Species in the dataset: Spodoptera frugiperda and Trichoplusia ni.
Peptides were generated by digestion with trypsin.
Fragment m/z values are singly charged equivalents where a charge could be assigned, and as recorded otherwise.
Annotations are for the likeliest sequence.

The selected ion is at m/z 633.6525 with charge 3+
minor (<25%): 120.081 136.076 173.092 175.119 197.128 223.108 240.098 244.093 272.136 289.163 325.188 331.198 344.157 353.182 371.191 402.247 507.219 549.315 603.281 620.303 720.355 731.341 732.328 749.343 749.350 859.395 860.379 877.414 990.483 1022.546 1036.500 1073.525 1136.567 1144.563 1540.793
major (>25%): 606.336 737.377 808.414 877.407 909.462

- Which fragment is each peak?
  175.12 [y1] | 289.16 [y2] | 402.25 [y3] | 549.32 [y4] | 606.34 [y5] | 737.38 [y6] | 808.41 [y7] | 909.46 [y8] | 1022.55 [y9] | 507.22 [b4] | 620.30 [b5] | 749.35 [b6] | 877.41 [b7] | 990.48 [b8] | 272.14 [y2-17] | 720.36 [y6-17] | 603.28 [b5-17] | 731.34 [b6-18] | 859.40 [b7-18] | 860.38 [b7-17] | 1073.53 [b9-18] | 1144.56 [b10-18] | 223.11 [a2] | 173.09 [internal TA] | 344.16 [internal SQQ] | 353.18 [internal QLE-18] | 371.19 [internal QLE] | 120.08 [immonium F] | 136.08 [immonium Y]

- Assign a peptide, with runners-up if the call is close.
  YSQQLEQLTAMGFLNR
Match probability: 0.99

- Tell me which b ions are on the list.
  b4, b5, b6, b7 and b8.

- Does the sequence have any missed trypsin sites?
  Missed cleavages: none.

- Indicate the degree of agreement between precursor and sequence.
  Theoretical m/z 633.6525; mass error 0.0 ppm.

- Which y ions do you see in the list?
  y1, y2, y3, y4, y5, y6, y7, y8 and y9.